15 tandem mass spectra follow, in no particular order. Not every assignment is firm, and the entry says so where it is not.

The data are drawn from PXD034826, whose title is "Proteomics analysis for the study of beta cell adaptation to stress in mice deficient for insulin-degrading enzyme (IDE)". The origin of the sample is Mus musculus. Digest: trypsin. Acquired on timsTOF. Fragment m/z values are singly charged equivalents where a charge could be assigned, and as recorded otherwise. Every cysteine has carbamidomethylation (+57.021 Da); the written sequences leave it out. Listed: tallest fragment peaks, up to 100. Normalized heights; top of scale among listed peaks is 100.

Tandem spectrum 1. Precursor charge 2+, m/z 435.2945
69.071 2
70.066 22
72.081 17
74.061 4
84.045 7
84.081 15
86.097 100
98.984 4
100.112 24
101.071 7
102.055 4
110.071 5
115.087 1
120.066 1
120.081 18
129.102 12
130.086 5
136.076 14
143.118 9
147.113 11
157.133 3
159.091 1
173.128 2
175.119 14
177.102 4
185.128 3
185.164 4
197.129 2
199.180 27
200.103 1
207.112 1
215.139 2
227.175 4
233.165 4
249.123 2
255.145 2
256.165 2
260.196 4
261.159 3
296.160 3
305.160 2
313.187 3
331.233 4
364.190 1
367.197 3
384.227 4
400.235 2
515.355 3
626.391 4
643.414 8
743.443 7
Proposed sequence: LIQALALK (0.99)
Calculated monoisotopic mass: 868.5746 Da
Precursor error: -0.2 ppm
Bonds covered: 5 of 7
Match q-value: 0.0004
Source protein: Leucine-rich PPR motif-containing protein, mitochondrial (Lrpprc, Q6PB66)
Ion assignments:
84.045	immonium Q-NH3
84.081	immonium K-NH3
86.097	immonium L/I
101.071	immonium Q
129.102	y1-H2O
130.086	y1-NH3
147.113	y1
157.133	AL-CO internal
185.128	AL internal
199.180	a2
200.103	QA internal
227.175	b2
256.165	ALA internal
260.196	y2
313.187	IQA internal
331.233	y3
384.227	QALA internal
515.355	y5
626.391	y6-NH3
643.414	y6

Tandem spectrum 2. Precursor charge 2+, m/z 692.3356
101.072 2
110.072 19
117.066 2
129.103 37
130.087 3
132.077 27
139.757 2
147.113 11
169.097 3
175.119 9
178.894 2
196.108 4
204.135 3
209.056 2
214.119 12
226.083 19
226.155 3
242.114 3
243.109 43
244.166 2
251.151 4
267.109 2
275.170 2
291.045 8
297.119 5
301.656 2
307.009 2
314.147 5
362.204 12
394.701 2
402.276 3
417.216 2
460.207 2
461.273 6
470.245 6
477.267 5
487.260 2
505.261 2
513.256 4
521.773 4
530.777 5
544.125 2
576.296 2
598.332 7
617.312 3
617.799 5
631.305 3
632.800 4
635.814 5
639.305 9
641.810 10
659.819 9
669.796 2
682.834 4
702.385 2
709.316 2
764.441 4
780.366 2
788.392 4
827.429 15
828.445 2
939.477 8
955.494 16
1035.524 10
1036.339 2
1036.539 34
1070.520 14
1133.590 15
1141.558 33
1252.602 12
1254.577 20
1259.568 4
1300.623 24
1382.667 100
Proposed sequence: NQADGAGTAHVSAGK (0.99)
Calculated monoisotopic mass: 1382.6539 Da
Precursor error: +2.0 ppm
Bonds covered: 10 of 14
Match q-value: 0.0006
Ion assignments:
101.072	immonium Q
110.072	immonium H
129.103	y1-H2O
130.087	y1-NH3
147.113	y1
204.135	y2
226.083	b2-NH3
243.109	b2
275.170	y3
297.119	b3-NH3
314.147	b3
362.204	y4
461.273	y5
598.332	y6
827.429	y9
955.494	y11
1070.520	y12
1141.558	y13
1252.602	y14-NH3

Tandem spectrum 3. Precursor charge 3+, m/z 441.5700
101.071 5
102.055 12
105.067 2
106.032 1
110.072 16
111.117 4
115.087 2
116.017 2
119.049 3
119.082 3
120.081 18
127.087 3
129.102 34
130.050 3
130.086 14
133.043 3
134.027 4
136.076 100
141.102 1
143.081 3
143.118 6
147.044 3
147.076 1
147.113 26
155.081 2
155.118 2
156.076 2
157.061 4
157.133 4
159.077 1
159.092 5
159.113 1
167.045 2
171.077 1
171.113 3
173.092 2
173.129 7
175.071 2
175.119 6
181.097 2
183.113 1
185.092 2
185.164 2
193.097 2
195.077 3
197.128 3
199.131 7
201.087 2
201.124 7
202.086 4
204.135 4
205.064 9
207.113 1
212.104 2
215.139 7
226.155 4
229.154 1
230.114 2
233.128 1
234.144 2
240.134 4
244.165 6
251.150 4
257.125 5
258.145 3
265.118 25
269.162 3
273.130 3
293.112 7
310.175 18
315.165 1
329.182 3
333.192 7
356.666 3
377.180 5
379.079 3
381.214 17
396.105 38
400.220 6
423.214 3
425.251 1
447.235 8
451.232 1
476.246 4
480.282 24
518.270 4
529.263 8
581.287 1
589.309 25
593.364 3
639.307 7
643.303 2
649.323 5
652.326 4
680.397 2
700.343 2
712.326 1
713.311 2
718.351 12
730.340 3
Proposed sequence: KEAAENSLVAYK (0.99)
Calculated monoisotopic mass: 1321.6878 Da
Precursor error: +0.3 ppm
Bonds covered: 10 of 11
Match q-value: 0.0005
Source protein: 14-3-3 protein epsilon (Ywhae, P62259)
Ion assignments:
102.055	immonium E
129.102	y1-H2O
130.086	y1-NH3
136.076	immonium Y
147.076	y2-NH3^2+
147.113	y1
240.134	b2-H2O
258.145	b2
310.175	y2
315.165	NSL internal
329.182	b3
356.666	b7-H2O^2+
381.214	y3
400.220	b4
480.282	y4
529.263	b5
593.364	y5
643.303	b6
680.397	y6
712.326	b7-H2O
713.311	b7-NH3
730.340	b7

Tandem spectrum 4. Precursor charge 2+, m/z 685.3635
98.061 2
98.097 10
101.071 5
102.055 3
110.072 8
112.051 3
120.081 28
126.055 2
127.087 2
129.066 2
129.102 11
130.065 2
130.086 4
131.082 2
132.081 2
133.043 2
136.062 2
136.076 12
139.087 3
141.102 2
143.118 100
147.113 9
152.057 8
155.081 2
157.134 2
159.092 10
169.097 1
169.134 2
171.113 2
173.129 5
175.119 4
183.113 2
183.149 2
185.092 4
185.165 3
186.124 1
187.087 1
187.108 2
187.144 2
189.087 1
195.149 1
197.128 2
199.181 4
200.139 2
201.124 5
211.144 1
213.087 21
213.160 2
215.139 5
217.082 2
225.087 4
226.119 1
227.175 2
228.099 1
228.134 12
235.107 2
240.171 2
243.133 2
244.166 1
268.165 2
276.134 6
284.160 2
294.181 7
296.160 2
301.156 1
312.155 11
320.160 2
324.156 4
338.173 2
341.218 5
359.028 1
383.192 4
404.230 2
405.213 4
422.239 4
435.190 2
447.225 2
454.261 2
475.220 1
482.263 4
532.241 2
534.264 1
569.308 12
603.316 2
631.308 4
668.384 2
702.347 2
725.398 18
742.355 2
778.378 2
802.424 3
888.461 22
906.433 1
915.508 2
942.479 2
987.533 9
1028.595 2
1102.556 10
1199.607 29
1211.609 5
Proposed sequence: GLPDAPLEDITTK (0.90)
Calculated monoisotopic mass: 1368.7137 Da
Precursor error: -0.9 ppm
Bonds covered: 4 of 12
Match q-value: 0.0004
Source protein: Int (I6LEP2)
Ion assignments:
102.055	immonium E
129.102	y1-H2O
130.086	y1-NH3
143.118	a2
147.113	y1
171.113	b2
240.171	a3
268.165	b3
383.192	b4
802.424	y7-NH3
987.533	y9
1102.556	y10
1199.607	y11

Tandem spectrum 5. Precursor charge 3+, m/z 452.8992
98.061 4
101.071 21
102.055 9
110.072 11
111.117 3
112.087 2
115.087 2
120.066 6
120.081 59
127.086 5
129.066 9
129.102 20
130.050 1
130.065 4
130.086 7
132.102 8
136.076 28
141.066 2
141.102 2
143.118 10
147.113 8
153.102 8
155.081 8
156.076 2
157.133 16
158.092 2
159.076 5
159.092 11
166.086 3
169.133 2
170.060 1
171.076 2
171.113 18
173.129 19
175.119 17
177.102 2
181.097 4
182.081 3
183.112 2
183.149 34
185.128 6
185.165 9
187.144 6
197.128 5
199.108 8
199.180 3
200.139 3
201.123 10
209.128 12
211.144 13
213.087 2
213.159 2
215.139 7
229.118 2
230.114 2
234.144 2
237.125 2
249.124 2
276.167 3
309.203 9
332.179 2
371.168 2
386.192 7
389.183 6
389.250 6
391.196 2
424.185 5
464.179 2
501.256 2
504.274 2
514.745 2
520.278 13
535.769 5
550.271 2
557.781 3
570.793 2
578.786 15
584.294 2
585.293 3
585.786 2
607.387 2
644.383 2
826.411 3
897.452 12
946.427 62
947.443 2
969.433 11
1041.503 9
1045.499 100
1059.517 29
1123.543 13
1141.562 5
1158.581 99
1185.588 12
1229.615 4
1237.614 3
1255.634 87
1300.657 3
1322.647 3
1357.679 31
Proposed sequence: TGRPEERAPESK (0.90)
Calculated monoisotopic mass: 1355.6793 Da
Precursor error: -2.6 ppm
Bonds covered: 7 of 11
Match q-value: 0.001
Source protein: Segment polarity protein dishevelled homolog DVL-2 (Dvl2, Q60838)
Ion assignments:
102.055	immonium E
112.087	immonium R-NH3
129.102	y1-H2O
130.086	y1-NH3
141.066	b2-H2O
147.113	y1
158.092	b3^2+
159.076	b2
234.144	y2
826.411	b7
897.452	b8
1123.543	b10
1237.614	y11-H2O
1255.634	y11

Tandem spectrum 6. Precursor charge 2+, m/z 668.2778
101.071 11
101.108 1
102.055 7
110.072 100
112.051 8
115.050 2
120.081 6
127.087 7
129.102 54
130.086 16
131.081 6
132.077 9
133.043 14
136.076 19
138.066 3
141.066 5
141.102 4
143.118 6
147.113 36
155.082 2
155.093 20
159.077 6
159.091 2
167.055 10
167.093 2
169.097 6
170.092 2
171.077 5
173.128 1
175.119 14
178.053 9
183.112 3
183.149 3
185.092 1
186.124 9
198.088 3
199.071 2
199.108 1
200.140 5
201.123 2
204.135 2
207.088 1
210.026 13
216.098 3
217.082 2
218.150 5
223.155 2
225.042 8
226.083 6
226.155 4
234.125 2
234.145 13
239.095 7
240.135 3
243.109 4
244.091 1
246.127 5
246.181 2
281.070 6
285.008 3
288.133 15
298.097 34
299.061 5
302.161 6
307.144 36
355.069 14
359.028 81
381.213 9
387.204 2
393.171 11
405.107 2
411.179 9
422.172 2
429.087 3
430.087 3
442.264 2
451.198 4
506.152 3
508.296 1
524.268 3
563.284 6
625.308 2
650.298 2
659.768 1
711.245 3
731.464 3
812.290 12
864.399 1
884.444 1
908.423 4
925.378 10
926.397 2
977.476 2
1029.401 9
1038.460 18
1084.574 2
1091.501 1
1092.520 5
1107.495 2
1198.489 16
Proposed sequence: HCLLTCEDCK (0.99)
Calculated monoisotopic mass: 1334.5417 Da
Precursor error: -0.5 ppm
Bonds covered: 9 of 9
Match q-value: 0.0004
Source protein: OCIA domain-containing protein 2 (Ociad2, Q9D8W7)
Ion assignments:
101.108	immonium K
102.055	immonium E
110.072	immonium H
129.102	y1-H2O
130.086	y1-NH3
133.043	immonium C(cam)
147.113	y1
298.097	b2
307.144	y2
387.204	CLL internal
393.171	b6^2+
405.107	CED internal
411.179	b3
422.172	y3
506.152	TCED internal
524.268	b4
625.308	b5
659.768	parent-NH3^2+
711.245	y5
812.290	y6
925.378	y7
1029.401	b8
1038.460	y8
1198.489	y9

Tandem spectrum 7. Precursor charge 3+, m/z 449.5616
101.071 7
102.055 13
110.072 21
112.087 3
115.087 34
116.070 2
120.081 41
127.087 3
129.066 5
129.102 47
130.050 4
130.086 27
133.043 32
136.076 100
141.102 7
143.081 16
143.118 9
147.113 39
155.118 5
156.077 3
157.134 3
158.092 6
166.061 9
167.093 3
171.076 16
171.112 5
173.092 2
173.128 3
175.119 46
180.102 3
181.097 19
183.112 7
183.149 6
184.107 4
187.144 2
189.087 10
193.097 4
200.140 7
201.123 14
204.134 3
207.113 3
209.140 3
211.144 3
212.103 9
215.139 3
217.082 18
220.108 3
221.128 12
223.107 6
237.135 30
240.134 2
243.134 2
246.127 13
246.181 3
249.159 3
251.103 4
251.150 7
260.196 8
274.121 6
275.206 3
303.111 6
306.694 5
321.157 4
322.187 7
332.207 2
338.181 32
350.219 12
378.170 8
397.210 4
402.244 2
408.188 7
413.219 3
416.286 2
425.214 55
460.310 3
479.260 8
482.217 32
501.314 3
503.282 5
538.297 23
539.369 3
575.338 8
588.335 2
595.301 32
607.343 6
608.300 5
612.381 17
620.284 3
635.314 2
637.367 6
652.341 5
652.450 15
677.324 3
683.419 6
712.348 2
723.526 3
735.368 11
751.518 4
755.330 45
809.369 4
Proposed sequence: VHLEESNLSYR (0.99)
Calculated monoisotopic mass: 1345.6626 Da
Precursor error: +0.3 ppm
Bonds covered: 9 of 10
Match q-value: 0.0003
Source protein: Lymphocyte-specific protein 1 (Lsp1, P19973)
Ion assignments:
102.055	immonium E
110.072	immonium H
112.087	immonium R-NH3
136.076	immonium Y
158.092	y1-NH3
175.119	y1
209.140	a2
237.135	b2
240.134	b4^2+
321.157	y2-NH3
332.207	b3-H2O
338.181	y2
350.219	b3
408.188	y3-NH3
425.214	y3
479.260	b4
538.297	y4
608.300	b5
635.314	y5-NH3
652.341	y5
677.324	b6-H2O
809.369	b7

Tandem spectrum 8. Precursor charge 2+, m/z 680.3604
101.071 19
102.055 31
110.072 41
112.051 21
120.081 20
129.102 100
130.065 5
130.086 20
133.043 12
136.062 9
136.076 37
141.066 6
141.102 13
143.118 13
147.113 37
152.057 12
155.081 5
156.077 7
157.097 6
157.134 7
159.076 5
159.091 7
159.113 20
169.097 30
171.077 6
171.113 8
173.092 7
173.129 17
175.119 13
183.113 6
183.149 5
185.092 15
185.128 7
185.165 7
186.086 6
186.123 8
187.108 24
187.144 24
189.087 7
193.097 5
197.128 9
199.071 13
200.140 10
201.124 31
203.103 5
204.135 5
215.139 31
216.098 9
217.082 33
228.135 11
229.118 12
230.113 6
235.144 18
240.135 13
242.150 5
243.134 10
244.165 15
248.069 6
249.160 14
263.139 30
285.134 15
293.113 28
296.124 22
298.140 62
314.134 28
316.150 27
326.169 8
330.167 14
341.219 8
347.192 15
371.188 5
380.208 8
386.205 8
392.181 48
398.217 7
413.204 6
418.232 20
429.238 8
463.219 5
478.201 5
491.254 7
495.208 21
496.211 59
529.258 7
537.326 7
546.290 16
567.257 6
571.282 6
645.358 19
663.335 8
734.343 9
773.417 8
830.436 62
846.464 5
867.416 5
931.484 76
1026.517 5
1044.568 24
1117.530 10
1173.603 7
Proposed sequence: VSELTGQVQAAEK (0.99)
Calculated monoisotopic mass: 1358.7042 Da
Precursor error: +1.5 ppm
Bonds covered: 10 of 12
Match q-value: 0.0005
Source protein: Golgin subfamily A member 4 (Golga4, Q91VW5)
Ion assignments:
101.071	immonium Q
102.055	immonium E
129.102	y1-H2O
130.086	y1-NH3
147.113	y1
159.113	a2
169.097	b2-H2O
187.108	b2
298.140	b3-H2O
316.150	b3
330.167	y3-NH3
347.192	y3
386.205	TGQV internal
418.232	y4
429.238	b4
529.258	y5-NH3
546.290	y5
645.358	y6
773.417	y7
830.436	y8
931.484	y9
1044.568	y10
1173.603	y11

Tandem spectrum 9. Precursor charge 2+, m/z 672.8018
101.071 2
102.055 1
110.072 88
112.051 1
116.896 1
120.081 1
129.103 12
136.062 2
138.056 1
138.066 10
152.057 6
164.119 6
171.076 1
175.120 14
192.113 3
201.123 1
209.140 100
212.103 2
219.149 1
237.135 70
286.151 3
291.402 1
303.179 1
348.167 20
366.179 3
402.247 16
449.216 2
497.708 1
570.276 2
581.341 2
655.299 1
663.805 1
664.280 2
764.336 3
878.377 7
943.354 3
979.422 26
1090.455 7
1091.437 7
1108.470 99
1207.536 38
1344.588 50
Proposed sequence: HVETNSCDVQR (0.99)
Calculated monoisotopic mass: 1343.5888 Da
Precursor error: +0.2 ppm
Bonds covered: 8 of 10
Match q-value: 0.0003
Source protein: Villin-1 (Vil1, Q62468)
Ion assignments:
101.071	immonium Q
102.055	immonium E
110.072	immonium H
175.120	y1
209.140	a2
237.135	b2
286.151	y2-NH3
303.179	y2
348.167	b3-H2O
366.179	b3
402.247	y3
449.216	b4-H2O
663.805	parent-H2O^2+
664.280	parent-NH3^2+
764.336	y6
878.377	y7
943.354	b8
979.422	y8
1090.455	y9-H2O
1091.437	y9-NH3
1108.470	y9
1207.536	y10
1344.588	parent

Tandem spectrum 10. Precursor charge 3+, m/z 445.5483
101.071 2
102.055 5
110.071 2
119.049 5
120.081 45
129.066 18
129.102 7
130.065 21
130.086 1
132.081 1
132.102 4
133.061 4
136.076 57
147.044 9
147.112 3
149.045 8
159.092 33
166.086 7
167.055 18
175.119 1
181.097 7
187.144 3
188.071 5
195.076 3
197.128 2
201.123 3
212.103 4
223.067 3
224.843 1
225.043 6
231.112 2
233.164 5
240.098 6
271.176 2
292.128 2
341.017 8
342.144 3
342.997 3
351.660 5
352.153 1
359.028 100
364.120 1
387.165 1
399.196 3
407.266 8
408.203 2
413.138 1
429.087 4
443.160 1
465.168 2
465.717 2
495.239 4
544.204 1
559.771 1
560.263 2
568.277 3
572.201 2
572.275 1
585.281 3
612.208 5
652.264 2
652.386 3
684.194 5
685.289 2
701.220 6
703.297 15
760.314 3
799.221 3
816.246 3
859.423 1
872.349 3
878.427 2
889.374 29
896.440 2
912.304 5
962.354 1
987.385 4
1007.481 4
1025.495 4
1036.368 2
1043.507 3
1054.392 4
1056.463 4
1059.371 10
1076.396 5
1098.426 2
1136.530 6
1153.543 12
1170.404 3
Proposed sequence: QQAELEAFENR (0.40)
Ion assignments:
101.071	a1
102.055	immonium E
120.081	immonium F
175.119	y1
240.098	b2-NH3
495.239	y8-H2O^2+
878.427	y7
1007.481	y8

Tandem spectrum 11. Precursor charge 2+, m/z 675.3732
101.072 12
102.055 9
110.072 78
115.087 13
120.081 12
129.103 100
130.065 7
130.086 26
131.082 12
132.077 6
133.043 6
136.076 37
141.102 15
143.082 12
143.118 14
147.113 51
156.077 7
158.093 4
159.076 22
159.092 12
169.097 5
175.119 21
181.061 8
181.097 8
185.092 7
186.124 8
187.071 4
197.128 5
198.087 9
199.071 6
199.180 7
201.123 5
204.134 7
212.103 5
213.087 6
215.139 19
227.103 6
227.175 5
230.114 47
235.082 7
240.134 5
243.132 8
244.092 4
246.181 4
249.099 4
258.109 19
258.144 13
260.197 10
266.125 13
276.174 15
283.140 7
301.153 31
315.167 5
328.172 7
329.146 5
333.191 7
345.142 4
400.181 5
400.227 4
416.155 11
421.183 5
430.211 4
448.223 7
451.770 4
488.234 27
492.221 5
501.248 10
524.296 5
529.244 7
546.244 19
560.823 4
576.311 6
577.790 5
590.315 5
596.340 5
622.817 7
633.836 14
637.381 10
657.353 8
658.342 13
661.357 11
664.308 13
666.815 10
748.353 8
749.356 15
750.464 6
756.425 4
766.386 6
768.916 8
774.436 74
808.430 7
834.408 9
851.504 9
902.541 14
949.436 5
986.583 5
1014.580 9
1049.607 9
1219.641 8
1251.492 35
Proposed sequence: SAAAFKPVGSTSVK (0.99)
Calculated monoisotopic mass: 1348.7351 Da
Precursor error: -2.4 ppm
Bonds covered: 7 of 13
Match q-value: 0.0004
Source protein: PDZ and LIM domain protein 5 (Pdlim5, Q8CI51)
Ion assignments:
120.081	immonium F
129.103	y1-H2O
130.086	y1-NH3
131.082	a2
147.113	y1
159.076	b2
212.103	b3-H2O
230.114	b3
246.181	y2
283.140	b4-H2O
301.153	b4
430.211	b5-H2O
448.223	b5
451.770	y9^2+
560.823	y11^2+
576.311	b6
596.340	y12^2+
756.425	y8-H2O
774.436	y8
902.541	y9
1049.607	y10

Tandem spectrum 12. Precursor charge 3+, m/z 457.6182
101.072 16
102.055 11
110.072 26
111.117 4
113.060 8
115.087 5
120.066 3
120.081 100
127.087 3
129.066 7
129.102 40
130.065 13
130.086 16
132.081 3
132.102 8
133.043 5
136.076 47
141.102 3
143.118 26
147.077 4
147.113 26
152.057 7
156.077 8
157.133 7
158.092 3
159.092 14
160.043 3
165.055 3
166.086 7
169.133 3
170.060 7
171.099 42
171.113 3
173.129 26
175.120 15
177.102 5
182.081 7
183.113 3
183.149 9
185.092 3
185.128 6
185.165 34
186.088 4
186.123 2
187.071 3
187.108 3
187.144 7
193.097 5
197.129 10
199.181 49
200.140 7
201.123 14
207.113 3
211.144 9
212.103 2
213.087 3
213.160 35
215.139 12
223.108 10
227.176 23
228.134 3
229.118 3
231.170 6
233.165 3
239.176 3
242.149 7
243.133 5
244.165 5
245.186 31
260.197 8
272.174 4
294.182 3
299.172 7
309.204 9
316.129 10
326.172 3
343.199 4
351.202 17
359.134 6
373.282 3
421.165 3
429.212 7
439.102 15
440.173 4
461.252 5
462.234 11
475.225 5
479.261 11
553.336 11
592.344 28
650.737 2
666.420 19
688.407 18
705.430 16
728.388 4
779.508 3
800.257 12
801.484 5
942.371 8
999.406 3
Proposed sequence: DKVIPLIIQGFK (0.99)
Calculated monoisotopic mass: 1369.8333 Da
Precursor error: -0.4 ppm
Bonds covered: 8 of 11
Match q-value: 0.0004
Source protein: Selenide, water dikinase 1 (Sephs1, Q8BH69)
Ion assignments:
101.072	immonium Q
120.081	immonium F
129.102	y1-H2O
130.086	y1-NH3
147.113	y1
294.182	y2
299.172	IQG internal
326.172	b3-NH3
343.199	b3
351.202	y3
461.252	y4-H2O
462.234	y4-NH3
479.261	y4
553.336	b5
592.344	y5
666.420	b6
688.407	y6-NH3
705.430	y6
779.508	b7
801.484	y7-NH3

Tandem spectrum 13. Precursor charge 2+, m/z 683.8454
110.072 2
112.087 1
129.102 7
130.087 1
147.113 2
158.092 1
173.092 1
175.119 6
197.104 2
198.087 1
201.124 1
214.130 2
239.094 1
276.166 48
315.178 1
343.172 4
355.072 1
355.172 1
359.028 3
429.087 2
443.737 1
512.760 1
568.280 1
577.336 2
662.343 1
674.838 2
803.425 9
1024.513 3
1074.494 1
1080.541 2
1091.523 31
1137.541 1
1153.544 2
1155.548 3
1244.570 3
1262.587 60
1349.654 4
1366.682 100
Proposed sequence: GREPGAHSALDTR (0.99)
Calculated monoisotopic mass: 1365.6749 Da
Precursor error: +1.0 ppm
Bonds covered: 6 of 12
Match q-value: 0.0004
Source protein: Secretogranin-1 (Chgb, P16014)
Ion assignments:
110.072	immonium H
112.087	immonium R-NH3
158.092	y1-NH3
175.119	y1
197.104	b2-NH3
214.130	b2
276.166	y2
315.178	a3
343.172	b3
512.760	y10^2+
568.280	b6
662.343	y6
674.838	parent-H2O^2+
1024.513	y10
1074.494	b11-NH3
1091.523	b11
1153.544	y11
1366.682	parent

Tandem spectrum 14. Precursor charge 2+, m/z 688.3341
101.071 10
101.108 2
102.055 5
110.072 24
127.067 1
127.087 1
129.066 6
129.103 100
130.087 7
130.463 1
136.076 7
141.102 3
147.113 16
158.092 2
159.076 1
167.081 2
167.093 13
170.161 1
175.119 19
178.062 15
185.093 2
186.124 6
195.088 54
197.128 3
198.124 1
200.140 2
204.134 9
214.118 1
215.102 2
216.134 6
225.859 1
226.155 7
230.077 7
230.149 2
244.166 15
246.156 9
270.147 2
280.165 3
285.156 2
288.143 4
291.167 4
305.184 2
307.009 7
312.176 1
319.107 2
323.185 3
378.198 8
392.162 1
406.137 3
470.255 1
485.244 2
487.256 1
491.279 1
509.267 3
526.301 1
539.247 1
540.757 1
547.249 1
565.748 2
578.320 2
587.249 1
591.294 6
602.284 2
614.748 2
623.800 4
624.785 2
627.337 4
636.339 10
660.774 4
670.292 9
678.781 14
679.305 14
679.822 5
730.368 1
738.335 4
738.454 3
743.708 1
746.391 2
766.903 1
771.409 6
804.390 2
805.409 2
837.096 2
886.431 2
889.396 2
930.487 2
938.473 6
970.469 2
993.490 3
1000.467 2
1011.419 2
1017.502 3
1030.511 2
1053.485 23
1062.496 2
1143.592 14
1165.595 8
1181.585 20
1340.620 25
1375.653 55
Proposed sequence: GHKDTVCSLSSGK (0.99)
Calculated monoisotopic mass: 1374.6562 Da
Precursor error: -1.8 ppm
Bonds covered: 11 of 12
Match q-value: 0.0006
Source protein: Phospholipase A-2-activating protein (Plaa, P27612)
Ion assignments:
101.108	immonium K
110.072	immonium H
129.103	y1-H2O
130.087	y1-NH3
147.113	y1
167.093	a2
186.124	y2-H2O
195.088	b2
204.134	y2
291.167	y3
323.185	b3
378.198	y4
491.279	y5
539.247	b5
578.320	y6
591.294	y11^2+
679.822	parent-NH3^2+
738.335	y7
938.473	y9
1053.485	y10
1181.585	y11

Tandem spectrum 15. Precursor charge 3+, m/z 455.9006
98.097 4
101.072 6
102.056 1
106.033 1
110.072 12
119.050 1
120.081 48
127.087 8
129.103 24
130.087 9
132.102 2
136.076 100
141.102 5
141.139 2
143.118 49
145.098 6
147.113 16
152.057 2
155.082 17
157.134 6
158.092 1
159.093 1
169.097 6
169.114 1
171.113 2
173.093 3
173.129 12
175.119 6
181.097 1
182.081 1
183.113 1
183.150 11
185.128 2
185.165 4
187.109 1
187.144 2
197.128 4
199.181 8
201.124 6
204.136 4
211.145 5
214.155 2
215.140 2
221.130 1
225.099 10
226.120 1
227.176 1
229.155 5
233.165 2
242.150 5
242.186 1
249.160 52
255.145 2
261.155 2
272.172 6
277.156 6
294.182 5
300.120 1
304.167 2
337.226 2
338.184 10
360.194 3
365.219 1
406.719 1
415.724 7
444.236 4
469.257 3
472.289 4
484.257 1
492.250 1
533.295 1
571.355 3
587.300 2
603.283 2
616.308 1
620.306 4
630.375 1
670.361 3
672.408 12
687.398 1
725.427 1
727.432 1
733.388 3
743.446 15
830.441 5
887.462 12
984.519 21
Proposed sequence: KSELLCVTCQK (0.45)
Ion assignments:
101.072	immonium Q
102.056	immonium E
129.103	y1-H2O
130.087	y1-NH3
147.113	y1
173.093	b3^2+
406.719	b7-H2O^2+
415.724	b7^2+
571.355	b5
830.441	b7